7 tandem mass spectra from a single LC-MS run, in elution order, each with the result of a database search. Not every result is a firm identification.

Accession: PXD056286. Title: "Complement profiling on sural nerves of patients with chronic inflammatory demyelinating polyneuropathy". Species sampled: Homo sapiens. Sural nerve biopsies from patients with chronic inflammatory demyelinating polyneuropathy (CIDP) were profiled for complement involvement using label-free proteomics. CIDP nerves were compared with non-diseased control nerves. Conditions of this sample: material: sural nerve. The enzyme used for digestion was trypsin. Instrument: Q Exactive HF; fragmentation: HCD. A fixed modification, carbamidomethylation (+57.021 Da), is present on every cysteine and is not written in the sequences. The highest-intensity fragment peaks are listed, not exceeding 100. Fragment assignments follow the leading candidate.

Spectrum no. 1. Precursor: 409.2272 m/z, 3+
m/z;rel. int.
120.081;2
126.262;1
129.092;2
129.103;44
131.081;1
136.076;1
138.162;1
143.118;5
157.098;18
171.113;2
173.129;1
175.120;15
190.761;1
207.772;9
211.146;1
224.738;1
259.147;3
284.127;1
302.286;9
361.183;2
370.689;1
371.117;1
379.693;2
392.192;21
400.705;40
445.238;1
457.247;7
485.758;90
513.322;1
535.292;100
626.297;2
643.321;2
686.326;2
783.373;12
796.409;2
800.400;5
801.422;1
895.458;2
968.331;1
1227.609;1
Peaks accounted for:
175.120	y1
361.183	y3
259.147	y4(2+)
800.400	y7
400.705	y7(2+)
457.247	y8(2+)
485.758	y9(2+)
535.292	y10(2+)
157.098	b2
686.326	y6-NH3
783.373	y7-NH3
392.192	y7-NH3(2+)
129.103	a2
143.118	int(GL-CO)
171.113	int(GL)
211.146	int(LP)
284.127	int(PGQ[+0.9840])
Proposed sequence: GVVGLPGQ[+0.9840]RGER
How sure: high, 98%
Modified residues: deamidation on Q8
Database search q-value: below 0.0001
Protein: Collagen alpha-1(I) chain (COL1A1, P02452)
Residues: 959-970

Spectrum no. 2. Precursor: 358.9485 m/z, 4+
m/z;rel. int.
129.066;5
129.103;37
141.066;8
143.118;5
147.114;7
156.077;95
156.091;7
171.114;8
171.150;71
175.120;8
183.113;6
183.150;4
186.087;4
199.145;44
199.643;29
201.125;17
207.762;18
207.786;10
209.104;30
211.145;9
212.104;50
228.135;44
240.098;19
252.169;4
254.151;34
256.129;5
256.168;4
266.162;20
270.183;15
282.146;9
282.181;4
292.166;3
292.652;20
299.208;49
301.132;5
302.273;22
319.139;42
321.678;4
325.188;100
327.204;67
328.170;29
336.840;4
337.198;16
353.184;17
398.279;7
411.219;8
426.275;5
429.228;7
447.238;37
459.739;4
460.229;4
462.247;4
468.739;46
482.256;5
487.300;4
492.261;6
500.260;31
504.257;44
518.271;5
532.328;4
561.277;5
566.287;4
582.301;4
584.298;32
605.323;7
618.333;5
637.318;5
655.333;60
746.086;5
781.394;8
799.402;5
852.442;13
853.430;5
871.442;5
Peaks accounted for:
156.077	y1
319.139	y2
447.238	y3
584.298	y4
292.652	y4(2+)
655.333	y5
328.170	y5(2+)
468.739	y8(2+)
504.257	y9(2+)
582.301	y11(2+)
199.145	b2
270.183	b3
327.204	b4
426.275	b5
301.132	y2-H2O
429.228	y3-H2O
566.287	y4-H2O
460.229	y8-NH3(2+)
252.169	b3-H2O
171.150	a2
299.208	a4
398.279	a5
129.066	int(AG)
143.118	int(VA-CO)
171.114	int(VA)
209.104	int(AH)
228.135	int(VAG)
240.098	int(AN[-17.0265]A)
256.168	int(ALA)
266.162	int(HK)
282.146	int(N[-17.0265]AL)
292.166	int(KY)
337.198	int(AHK)
353.184	int(AN[-17.0265]AL)
500.260	int(AHKY)
Proposed sequence: VVAGVAN[-17.0265]ALAHKYH
How sure: medium, 70%

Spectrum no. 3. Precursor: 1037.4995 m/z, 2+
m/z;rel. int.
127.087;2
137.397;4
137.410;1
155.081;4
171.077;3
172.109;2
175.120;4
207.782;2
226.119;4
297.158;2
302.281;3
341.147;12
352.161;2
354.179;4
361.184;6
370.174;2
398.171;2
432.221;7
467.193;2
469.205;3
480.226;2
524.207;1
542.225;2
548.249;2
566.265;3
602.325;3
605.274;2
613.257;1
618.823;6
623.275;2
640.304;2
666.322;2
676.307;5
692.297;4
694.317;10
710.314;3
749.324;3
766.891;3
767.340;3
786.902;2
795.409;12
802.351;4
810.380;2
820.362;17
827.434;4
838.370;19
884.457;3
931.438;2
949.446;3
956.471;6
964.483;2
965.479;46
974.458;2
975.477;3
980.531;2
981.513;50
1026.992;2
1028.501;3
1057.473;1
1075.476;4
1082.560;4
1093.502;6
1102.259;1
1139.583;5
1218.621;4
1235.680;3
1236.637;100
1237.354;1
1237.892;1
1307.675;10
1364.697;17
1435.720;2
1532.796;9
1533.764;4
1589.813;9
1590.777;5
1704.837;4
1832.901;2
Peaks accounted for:
175.120	y1
361.184	y3
432.221	y4
602.325	y6
827.434	y8
884.457	y9
981.513	y10
1082.560	y11
1139.583	y12
1236.637	y13
618.823	y13(2+)
1307.675	y14
1364.697	y15
1435.720	y16
1532.796	y17
766.891	y17(2+)
1589.813	y18
795.409	y18(2+)
1704.837	y19
1832.901	y21
965.479	y22(2+)
370.174	b5
542.225	b7
710.314	b9
767.340	b10
838.370	b11
1093.502	b14
964.483	y10-NH3
1218.621	y13-H2O
786.902	y18-NH3(2+)
956.471	y22-H2O(2+)
352.161	b5-H2O
467.193	b6-H2O
524.207	b7-H2O
692.297	b9-H2O
749.324	b10-H2O
820.362	b11-H2O
1075.476	b14-H2O
810.380	a11
1028.501	p-H2O(2+)
127.087	int(PG-CO)
155.081	int(PG)
226.119	int(PQ)
297.158	int(PAGA)
341.147	int(PGAD)
398.171	int(PGADG)
Proposed sequence: GSPGADGPAGAPGTPGPQGIAGQ[+0.9840]R
How sure: fairly high, 95%
Modified residues: deamidation on Q23
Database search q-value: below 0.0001
Protein: Collagen alpha-1(I) chain (COL1A1, P02452)
Residues: 935-958

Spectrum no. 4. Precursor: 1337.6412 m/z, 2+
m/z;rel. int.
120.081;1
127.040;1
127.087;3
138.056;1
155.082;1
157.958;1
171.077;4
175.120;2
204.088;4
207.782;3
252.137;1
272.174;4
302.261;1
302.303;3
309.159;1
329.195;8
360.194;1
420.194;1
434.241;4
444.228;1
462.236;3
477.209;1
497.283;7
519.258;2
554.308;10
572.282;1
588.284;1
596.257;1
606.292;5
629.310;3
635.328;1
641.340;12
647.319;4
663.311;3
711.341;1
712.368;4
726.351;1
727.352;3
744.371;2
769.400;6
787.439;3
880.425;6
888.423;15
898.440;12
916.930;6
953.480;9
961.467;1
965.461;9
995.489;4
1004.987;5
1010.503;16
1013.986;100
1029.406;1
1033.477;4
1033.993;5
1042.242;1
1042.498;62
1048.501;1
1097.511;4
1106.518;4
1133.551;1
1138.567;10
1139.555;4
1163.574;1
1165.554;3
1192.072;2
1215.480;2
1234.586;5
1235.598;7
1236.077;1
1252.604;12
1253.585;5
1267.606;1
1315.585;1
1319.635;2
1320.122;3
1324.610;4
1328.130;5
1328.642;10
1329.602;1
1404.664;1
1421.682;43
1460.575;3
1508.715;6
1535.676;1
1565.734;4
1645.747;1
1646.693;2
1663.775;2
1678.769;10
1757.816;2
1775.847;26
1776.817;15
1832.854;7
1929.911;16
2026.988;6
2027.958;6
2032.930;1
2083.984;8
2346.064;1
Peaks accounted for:
175.120	y1
272.174	y2
329.195	y3
641.340	y7
953.480	y11
1010.503	y12
1138.567	y13
1253.585	y14
1235.598	y28(2+)
1421.682	b16
2346.064	b27
1163.574	b13-NH3
1404.664	b16-NH3
1775.847	b20-NH3
1328.642	p-H2O(2+)
252.137	int(PGP)
120.081	immonium F
Proposed sequence: GFTGLQ[+0.9840]GLPGPPGPSGDQGASGPAGPSGPR
How sure: very low, 30%

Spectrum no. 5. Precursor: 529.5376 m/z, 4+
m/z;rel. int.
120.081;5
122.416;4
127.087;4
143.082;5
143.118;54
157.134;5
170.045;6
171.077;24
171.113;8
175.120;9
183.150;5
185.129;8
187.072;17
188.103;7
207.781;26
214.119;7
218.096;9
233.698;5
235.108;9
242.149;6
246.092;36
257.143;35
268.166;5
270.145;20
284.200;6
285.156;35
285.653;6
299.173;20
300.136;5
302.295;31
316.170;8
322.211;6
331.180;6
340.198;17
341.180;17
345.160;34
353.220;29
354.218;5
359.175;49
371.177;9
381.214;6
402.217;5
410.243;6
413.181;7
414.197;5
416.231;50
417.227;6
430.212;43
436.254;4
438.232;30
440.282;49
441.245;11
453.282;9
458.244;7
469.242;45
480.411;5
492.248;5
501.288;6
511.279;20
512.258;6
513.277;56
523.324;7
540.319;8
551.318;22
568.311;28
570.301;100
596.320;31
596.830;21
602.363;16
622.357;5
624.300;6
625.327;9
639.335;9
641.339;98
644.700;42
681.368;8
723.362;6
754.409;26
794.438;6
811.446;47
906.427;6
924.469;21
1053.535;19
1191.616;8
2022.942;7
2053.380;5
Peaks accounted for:
175.120	y1
416.231	y4
513.277	y5
257.143	y5(2+)
570.301	y6
285.653	y6(2+)
641.339	y7
754.409	y8
811.446	y9
596.320	y13(2+)
171.113	b2
341.180	b4
511.279	b6
568.311	b7
639.335	b8
924.469	b11
1191.616	b14
624.300	y7-NH3
143.118	a2
540.319	a7
143.082	int(P[+15.9949]G-CO)
157.134	int(IA-CO)
171.077	int(P[+15.9949]G)
185.129	int(IA)
187.072	int(GE)
242.149	int(GIA)
268.166	int(GPL)
270.145	int(P[+15.9949]GV)
284.200	int(LGI)
285.156	int(GVAG)
299.173	int(VAGA)
381.214	int(P[+15.9949]GPL)
438.232	int(P[+15.9949]GPLG)
469.242	int(P[+15.9949]GVAGA)
551.318	int(P[+15.9949]GPLGI)
Proposed sequence: GLP[+15.9949]GVAGAVGEP[+15.9949]GPLGIAGPP[+15.9949]GAR
How sure: medium, 70%

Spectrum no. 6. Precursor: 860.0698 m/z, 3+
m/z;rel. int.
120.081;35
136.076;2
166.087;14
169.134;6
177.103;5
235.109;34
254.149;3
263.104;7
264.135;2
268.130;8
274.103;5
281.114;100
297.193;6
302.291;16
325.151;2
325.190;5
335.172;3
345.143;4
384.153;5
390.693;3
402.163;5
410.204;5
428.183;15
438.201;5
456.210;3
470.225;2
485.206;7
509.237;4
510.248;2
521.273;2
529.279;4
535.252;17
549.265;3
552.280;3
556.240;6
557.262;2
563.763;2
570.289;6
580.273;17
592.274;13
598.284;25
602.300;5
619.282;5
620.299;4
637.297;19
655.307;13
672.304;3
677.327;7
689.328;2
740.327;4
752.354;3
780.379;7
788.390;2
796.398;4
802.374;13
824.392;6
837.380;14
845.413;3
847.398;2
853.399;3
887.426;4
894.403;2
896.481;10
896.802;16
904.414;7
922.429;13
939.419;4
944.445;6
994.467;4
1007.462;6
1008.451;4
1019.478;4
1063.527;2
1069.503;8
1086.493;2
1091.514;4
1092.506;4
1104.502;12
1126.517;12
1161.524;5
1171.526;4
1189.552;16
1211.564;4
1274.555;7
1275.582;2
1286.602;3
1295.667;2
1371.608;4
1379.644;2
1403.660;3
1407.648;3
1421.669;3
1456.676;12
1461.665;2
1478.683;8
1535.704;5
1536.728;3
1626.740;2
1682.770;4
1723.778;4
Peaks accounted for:
922.429	b8
1211.564	b11
1007.462	b19(2+)
1086.493	b21(2+)
120.081	immonium F
Proposed sequence: DKFSKCGVMASSGLCQSVAASCAR via the M+1 peak
How sure: very low, 25%
Not ruled out: HTRTHYVDKPYYCKMPGCHK (very low, 5%)

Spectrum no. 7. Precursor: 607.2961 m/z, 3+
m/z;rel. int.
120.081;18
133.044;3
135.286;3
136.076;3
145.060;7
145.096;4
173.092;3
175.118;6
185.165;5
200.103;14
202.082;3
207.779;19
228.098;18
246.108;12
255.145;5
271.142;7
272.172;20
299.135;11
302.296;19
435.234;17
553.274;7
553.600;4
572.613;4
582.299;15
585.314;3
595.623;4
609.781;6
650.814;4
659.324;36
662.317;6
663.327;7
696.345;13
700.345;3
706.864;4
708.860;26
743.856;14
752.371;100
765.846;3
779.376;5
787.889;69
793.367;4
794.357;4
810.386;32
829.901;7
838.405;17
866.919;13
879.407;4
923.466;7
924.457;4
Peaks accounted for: nothing assigned
Proposed sequence: not identified